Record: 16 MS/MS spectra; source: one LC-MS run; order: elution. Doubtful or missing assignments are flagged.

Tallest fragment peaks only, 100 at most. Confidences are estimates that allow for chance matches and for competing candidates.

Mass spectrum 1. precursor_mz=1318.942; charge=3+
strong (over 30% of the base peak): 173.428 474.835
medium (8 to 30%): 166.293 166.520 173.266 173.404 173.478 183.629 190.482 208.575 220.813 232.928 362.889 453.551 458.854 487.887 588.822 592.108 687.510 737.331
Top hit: unidentified

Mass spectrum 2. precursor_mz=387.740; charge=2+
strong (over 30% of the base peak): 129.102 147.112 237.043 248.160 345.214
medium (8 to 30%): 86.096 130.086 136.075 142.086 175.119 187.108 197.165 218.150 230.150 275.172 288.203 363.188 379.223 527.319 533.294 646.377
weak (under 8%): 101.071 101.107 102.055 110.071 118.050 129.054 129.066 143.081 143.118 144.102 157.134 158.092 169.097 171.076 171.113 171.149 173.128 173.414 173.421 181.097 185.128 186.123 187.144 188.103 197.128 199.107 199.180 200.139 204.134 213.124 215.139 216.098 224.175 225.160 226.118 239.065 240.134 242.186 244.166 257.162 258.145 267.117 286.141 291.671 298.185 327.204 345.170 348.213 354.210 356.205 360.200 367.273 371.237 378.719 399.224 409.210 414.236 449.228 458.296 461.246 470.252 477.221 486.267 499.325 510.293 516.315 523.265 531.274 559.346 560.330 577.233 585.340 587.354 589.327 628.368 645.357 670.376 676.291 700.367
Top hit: KLGIDTK 65%
Interpreted peaks:
147.112,y1
248.160,y2
363.188,y3
533.294,y5
646.377,y6
242.186,b2
527.319,b5
628.368,b6
129.102,y1-H2O
130.086,y1-NH3
230.150,y2-H2O
258.145,y5-H2O++
224.175,b2-H2O
225.160,b2-NH3
510.293,b5-NH3
101.107,a1
499.325,a5
379.223,parent-NH3++
286.141,int. GID
399.224,int. LGID
86.096,imm. L/I

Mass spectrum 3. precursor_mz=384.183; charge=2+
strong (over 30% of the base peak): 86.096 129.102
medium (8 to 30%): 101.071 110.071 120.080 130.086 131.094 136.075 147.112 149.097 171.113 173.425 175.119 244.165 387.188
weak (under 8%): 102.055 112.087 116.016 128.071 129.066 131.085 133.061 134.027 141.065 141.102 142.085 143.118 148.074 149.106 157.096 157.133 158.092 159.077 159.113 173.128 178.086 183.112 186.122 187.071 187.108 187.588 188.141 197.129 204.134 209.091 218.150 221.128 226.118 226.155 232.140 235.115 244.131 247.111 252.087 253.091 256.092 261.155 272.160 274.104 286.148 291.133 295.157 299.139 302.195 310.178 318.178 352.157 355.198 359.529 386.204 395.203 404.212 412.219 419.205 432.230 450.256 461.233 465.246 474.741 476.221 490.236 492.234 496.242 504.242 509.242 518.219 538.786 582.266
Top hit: unassigned

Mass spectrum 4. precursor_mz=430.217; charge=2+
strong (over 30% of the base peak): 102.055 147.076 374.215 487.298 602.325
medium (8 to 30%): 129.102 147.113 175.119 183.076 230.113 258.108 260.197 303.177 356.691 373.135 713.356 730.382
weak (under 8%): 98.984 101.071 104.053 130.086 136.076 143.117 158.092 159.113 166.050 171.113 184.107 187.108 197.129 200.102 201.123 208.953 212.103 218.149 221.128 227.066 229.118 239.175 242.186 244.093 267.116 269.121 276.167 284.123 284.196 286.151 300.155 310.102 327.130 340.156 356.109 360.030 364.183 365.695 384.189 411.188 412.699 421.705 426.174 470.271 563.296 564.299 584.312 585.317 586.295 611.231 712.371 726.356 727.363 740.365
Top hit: EEGGIAAGR 65%
Interpreted peaks:
175.119,y1
303.177,y3
374.215,y4
487.298,y5
730.382,y8
365.695,y8++
373.135,b4
158.092,y1-NH3
286.151,y3-NH3
470.271,y5-NH3
584.312,y7-NH3
712.371,y8-H2O
713.356,y8-NH3
356.691,y8-H2O++
102.055,a1
421.705,parent-NH3++
143.117,int. GI-CO
171.113,int. GI
200.102,int. AAG
244.093,int. EGG

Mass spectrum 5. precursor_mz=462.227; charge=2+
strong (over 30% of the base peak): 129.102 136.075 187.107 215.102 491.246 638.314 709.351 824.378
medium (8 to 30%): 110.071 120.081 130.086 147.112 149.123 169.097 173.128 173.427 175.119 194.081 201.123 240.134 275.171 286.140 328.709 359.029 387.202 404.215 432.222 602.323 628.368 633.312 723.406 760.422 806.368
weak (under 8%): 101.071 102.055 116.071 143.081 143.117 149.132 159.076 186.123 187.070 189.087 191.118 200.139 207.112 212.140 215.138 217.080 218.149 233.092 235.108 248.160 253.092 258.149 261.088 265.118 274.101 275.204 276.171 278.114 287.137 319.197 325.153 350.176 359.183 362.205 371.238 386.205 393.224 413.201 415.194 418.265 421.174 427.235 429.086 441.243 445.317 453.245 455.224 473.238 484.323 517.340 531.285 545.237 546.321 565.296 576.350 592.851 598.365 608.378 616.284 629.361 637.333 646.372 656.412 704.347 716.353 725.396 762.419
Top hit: DGIFENTK 80%
Interpreted peaks:
147.112,y1
248.160,y2
362.205,y3
491.246,y4
638.314,y5
286.140,b3
129.102,y1-H2O
130.086,y1-NH3
473.238,y4-H2O
415.194,b4-H2O
102.055,imm. E
120.081,imm. F

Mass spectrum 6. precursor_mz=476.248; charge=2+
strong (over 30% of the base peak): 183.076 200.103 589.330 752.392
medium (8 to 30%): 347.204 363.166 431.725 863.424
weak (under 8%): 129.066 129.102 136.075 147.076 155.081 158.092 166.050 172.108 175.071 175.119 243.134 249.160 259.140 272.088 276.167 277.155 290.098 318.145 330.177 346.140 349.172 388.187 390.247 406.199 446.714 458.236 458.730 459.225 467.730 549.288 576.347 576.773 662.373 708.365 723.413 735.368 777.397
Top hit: AQYLEATR 90%
Mods: none | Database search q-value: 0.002 | Stretches of unproven order: A1-Q2, L4-E5
Interpreted peaks:
175.119,y1
276.167,y2
347.204,y3
589.330,y5
752.392,y6
200.103,b2
363.166,b3
158.092,y1-NH3
259.140,y2-NH3
330.177,y3-NH3
735.368,y6-NH3
863.424,y7-NH3
431.725,y7-H2O++
183.076,b2-NH3
346.140,b3-NH3
458.236,b4-H2O
459.225,b4-NH3
172.108,a2
467.730,parent-NH3++
243.134,int. LE
249.160,int. YL-CO
277.155,int. YL
388.187,int. YLE-H2O
406.199,int. YLE
136.075,imm. Y

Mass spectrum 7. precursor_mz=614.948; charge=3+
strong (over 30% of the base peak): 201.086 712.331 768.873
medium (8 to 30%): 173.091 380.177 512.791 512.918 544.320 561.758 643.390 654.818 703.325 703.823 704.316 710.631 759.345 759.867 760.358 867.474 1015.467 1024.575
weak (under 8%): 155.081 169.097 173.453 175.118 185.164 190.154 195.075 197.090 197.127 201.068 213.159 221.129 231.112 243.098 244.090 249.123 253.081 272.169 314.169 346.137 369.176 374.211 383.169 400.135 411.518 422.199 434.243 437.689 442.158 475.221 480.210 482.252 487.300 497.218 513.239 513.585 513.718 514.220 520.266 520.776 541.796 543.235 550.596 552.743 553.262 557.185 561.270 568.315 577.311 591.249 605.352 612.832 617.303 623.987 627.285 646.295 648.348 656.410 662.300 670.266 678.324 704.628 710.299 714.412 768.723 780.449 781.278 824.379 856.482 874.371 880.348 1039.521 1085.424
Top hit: no peptide assigned

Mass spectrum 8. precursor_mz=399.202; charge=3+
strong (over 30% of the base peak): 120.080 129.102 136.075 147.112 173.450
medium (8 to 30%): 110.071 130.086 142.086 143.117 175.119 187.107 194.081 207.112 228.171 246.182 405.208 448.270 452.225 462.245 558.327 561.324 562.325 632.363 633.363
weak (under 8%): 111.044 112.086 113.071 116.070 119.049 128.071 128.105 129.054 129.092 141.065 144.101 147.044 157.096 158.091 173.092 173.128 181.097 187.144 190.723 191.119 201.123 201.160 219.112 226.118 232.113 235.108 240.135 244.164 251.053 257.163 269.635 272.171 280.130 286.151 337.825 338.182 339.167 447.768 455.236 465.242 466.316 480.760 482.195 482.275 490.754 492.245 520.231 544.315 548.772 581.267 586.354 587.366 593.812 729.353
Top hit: unknown

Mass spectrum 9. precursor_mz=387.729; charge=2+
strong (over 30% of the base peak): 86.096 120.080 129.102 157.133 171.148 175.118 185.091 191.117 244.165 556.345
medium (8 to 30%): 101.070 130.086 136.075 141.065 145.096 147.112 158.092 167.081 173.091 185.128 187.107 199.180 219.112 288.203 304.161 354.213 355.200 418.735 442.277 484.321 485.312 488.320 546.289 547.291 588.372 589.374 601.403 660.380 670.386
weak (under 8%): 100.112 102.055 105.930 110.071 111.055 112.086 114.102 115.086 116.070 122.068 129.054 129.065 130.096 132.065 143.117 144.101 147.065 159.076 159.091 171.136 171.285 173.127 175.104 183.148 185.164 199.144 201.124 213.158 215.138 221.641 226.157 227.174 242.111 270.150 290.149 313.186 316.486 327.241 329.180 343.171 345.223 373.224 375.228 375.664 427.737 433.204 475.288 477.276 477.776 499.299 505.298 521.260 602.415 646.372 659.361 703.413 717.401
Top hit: AFALQPK 65%
Interpreted peaks:
147.112,y1
244.165,y2
485.312,y4
556.345,y5
703.413,y6
219.112,b2
290.149,b3
129.102,y1-H2O
130.086,y1-NH3
226.157,y2-H2O
354.213,y3-H2O
355.200,y3-NH3
191.117,a2
313.186,int. ALQ
86.096,imm. L/I
101.070,imm. Q
120.080,imm. F

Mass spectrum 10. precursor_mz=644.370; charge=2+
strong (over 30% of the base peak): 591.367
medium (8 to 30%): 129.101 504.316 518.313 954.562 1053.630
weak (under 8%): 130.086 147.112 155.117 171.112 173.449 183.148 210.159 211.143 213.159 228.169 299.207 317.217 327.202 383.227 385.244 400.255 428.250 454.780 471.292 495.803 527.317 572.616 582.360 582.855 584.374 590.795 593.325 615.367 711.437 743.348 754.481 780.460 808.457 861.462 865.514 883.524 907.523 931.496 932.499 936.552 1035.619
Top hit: KPEKVM[Oxidation]ELAVK 45%
Interpreted peaks:
147.112,y1
317.217,y3
582.360,b5
129.101,y1-H2O
130.086,y1-NH3
228.169,y2-H2O
299.207,y3-H2O
907.523,b8-CH4SO
327.202,a3

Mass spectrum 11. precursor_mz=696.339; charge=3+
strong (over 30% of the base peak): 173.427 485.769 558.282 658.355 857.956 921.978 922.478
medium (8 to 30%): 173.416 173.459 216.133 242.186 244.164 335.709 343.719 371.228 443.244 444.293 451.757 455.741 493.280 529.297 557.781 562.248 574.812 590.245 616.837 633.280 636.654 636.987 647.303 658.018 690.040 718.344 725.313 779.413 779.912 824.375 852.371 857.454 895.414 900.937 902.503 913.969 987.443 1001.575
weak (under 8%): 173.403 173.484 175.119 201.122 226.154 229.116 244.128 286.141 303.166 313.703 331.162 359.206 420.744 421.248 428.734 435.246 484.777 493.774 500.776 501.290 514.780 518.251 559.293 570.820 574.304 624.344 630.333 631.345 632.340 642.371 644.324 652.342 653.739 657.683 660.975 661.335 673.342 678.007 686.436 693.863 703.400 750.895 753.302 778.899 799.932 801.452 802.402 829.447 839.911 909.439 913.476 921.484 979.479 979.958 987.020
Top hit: unknown

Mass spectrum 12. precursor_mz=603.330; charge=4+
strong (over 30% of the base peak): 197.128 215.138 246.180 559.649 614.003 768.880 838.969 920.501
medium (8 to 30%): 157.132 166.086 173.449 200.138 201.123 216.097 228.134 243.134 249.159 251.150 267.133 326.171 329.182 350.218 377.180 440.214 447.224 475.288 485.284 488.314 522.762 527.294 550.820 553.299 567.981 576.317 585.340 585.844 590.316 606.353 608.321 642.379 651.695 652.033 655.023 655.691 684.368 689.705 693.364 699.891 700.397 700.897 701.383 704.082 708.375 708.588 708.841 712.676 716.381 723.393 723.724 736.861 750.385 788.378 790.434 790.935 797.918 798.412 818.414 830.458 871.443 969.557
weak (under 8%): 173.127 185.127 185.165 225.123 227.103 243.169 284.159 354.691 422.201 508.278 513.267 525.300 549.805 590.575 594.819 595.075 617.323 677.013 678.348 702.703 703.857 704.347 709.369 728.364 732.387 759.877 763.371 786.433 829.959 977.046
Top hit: ELTNIYPPRDNKPGDVILEVK 98%
Mods: none | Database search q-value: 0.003 | Stretches of unproven order: E1-L2, P8-D10, N11-K12, P13-G14, D15-I17, L18-E19, V20-K21
Interpreted peaks:
246.180,y2
488.314,y4
969.557,y9
485.284,y9++
606.353,y11++
790.434,y14++
527.294,y14+++
838.969,y15++
559.649,y15+++
920.501,y16++
614.003,y16+++
977.046,y17++
651.695,y17+++
689.705,y18+++
723.393,y19+++
243.134,b2
798.412,b14++
829.959,y15-H2O++
830.458,y15-NH3++
225.123,b2-H2O
326.171,b3-H2O
440.214,b4-H2O
553.299,b5-H2O
215.138,a2
329.182,int. LTN
708.375,int. PPRDNK
652.033,y17+++ isotope
723.724,y19+++ isotope
790.935,y14++ isotope

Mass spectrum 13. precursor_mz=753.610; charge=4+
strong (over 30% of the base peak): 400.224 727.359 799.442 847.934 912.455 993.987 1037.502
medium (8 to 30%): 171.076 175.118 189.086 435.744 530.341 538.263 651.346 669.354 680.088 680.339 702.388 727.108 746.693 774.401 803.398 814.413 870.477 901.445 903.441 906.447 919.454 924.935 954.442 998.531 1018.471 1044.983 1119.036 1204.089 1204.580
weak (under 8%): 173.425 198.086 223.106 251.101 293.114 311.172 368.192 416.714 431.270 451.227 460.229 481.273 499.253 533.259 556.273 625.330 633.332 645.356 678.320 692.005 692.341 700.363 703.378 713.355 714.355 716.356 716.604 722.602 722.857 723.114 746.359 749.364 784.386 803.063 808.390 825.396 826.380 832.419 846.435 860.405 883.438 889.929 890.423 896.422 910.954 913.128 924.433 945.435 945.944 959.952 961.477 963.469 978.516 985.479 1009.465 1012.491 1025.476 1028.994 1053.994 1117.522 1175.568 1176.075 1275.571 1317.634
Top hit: not identified

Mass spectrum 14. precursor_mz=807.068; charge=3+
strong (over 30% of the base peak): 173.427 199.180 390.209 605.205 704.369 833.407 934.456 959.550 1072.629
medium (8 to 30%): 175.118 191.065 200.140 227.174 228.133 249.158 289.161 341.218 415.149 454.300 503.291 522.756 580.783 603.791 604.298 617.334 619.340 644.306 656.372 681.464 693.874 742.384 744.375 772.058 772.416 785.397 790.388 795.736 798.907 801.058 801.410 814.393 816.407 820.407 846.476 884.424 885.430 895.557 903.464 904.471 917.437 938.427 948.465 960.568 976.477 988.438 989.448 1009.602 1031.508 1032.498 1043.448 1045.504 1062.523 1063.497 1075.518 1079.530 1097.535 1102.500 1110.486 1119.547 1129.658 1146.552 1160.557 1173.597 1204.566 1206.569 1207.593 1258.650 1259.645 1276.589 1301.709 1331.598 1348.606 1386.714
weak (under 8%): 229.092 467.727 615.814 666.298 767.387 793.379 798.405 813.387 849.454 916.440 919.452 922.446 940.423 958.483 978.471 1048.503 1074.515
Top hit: KNGNYNVIQIDPDYEPAAIER 90%
Mods: none | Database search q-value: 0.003 | Stretches of unproven order: K1-V7, I10-D11, Y14-E15, P16-E20
Interpreted peaks:
175.118,y1
656.372,y6
948.465,y8
1063.497,y9
1160.557,y10
580.783,y10++
790.388,b7
903.464,b8
1031.508,b9
1259.645,b11
1045.504,y9-H2O
922.446,b16-NH3++
801.058,parent-H2O+++
904.471,b8 isotope
Probably co-isolated: LLNLKVDYIGGDGQTESNITNR (3+, m/z 807.42): b2 227.174, y2 289.161, b3 341.218, y3 390.209, b4 454.300, y4 503.291, y5 617.334, b6 681.464, y6 704.369, y7 833.407, y8 934.456, b8 959.550, b10 1129.658, b12 1301.709, y13 1348.606

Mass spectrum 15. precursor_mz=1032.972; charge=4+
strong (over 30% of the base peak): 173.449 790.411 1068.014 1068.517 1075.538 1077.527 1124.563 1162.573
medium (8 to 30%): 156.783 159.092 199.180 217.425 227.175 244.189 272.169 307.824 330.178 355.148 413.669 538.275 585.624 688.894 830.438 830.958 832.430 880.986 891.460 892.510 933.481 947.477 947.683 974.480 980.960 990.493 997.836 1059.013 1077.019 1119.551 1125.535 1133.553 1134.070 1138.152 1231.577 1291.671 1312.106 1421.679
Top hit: unknown

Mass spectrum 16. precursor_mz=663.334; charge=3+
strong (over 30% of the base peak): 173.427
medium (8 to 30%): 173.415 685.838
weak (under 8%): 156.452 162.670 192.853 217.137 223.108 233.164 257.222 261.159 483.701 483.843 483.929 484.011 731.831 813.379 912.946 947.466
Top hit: not identified

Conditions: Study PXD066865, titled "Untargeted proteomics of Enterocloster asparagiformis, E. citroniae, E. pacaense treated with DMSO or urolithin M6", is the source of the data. Sample conditions: material: cell lysate; treatment: vehicle (DMSO); time: 4 h. The digest was prepared with trypsin. The mass spectrometer used for acquisition was Orbitrap Fusion.